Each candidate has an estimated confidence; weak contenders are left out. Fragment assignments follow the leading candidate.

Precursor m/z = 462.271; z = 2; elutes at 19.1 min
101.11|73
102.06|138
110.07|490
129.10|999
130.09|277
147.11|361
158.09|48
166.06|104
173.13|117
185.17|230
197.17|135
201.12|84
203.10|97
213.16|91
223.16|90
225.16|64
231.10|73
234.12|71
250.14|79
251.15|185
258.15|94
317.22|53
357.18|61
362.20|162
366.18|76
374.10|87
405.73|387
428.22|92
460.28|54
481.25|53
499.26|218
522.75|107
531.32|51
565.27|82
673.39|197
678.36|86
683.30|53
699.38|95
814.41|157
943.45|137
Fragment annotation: y1 +K (147.11), y3 +AV (317.22), y6 +DIQ (673.39), y7 2+ +H (405.73), b2 +LH (251.15), b3 +D (366.18), b6 +IQA (678.36), y1-H2O (129.10), y1-NH3 (130.09), a2 (223.16), internal DIQ (357.18), internal DIQA (428.22), imm K (101.11), imm H (110.07)
Sequence: LHDIQAVK
Est. probability: 99%
Not ruled out: none
PTMs: none
Elemental formula: C41H70N12O12
Calculated monoisotopic mass: 922.5236 Da
Share of listed intensity explained: 56%
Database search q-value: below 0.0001
Measured neutral mass: 922.527 Da
Looks chimeric with: KLVTEDSLHSQK, 3+, precursor 462.25. Ions: y3 (362.20), y4 (499.26), y6 (699.38), y7 (814.41), y8 (943.45)

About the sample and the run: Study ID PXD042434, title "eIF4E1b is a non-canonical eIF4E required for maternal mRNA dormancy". The sample was obtained from Danio rerio. Protein cleavage by trypsin. Fragmentation method: HCD.